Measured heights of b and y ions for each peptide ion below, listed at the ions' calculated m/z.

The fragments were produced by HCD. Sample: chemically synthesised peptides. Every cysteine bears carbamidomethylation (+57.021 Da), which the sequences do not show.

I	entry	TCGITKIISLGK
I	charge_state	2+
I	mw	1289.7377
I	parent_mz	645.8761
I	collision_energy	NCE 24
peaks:
147.113 (380) = y1+, 204.134 (400) = y2+, 262.086 (380) = b2+
319.107 (390) = b3+, 404.250 (300) = y4+, 432.191 (190) = b4+
515.337 (360) = y10++, 517.334 (150) = y5+, 595.352 (430) = y11++
859.561 (920) = y8+, 887.502 (200) = b8+, 1029.667 (1000) = y10+
1087.618 (200) = b10+

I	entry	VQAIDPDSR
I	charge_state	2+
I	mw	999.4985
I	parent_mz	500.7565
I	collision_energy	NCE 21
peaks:
228.134 (650) = b2+, 262.151 (90) = y2+, 299.171 (250) = b3+
412.255 (70) = b4+, 451.222 (140) = y8++, 474.231 (200) = y4+
527.282 (70) = b5+, 589.258 (200) = y5+, 702.342 (240) = y6+
739.362 (20) = b7+, 773.379 (1000) = y7+, 901.437 (10) = y8+

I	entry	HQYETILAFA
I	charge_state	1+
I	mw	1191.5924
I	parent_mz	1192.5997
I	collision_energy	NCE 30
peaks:
266.125 (1000) = b2+, 429.188 (380) = b3+, 558.231 (480) = b4+
659.278 (500) = b5+, 772.362 (640) = b6+, 885.446 (640) = b7+
956.484 (600) = b8+, 1103.552 (140) = b9+

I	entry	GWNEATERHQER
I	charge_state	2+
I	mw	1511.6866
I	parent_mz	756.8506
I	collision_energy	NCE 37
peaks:
175.119 (1000) = y1+, 244.108 (710) = b2+, 304.162 (180) = y2+
358.151 (250) = b3+, 427.715 (40) = y6++, 432.220 (180) = y3+
478.239 (50) = y7++, 487.194 (110) = b4+, 513.757 (480) = y8++
541.244 (50) = b9++, 558.231 (60) = b5+, 569.279 (650) = y4+
578.279 (120) = y9++, 605.273 (90) = b10++, 635.300 (170) = y10++
669.795 (90) = b11++, 725.380 (100) = y5+, 728.340 (70) = y11++
944.422 (210) = b8+, 1026.508 (70) = y8+, 1081.481 (100) = b9+
1209.540 (170) = b10+, 1338.582 (270) = b11+

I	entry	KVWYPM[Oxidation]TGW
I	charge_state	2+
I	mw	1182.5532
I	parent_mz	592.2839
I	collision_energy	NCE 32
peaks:
205.097 (729) = y1+, 228.171 (115) = b2+, 262.119 (490) = y2+
337.687 (94) = b5++, 363.166 (135) = y3+, 411.204 (21) = b6++
414.250 (312) = b3+, 510.202 (83) = y4+, 577.313 (969) = b4+
607.254 (1000) = y5+, 674.366 (52) = b5+, 770.318 (167) = y6+
821.401 (146) = b6+, 922.449 (73) = b7+, 979.471 (135) = b8+

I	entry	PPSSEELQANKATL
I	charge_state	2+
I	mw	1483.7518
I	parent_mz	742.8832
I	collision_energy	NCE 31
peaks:
195.113 (50) = b2+, 233.150 (80) = y2+, 282.145 (40) = b3+
304.187 (20) = y3+, 369.177 (30) = b4+, 432.282 (140) = y4+
498.219 (90) = b5+, 546.325 (60) = y5+, 591.293 (70) = b11++
617.362 (60) = y6+, 626.812 (1000) = b12++, 677.336 (520) = b13++
694.357 (150) = y13++, 740.346 (220) = b7+, 745.420 (30) = y7+
858.504 (30) = y8+, 868.405 (310) = b8+, 939.442 (240) = b9+
1053.485 (260) = b10+, 1181.580 (60) = b11+, 1290.654 (40) = y12+
1387.706 (50) = y13+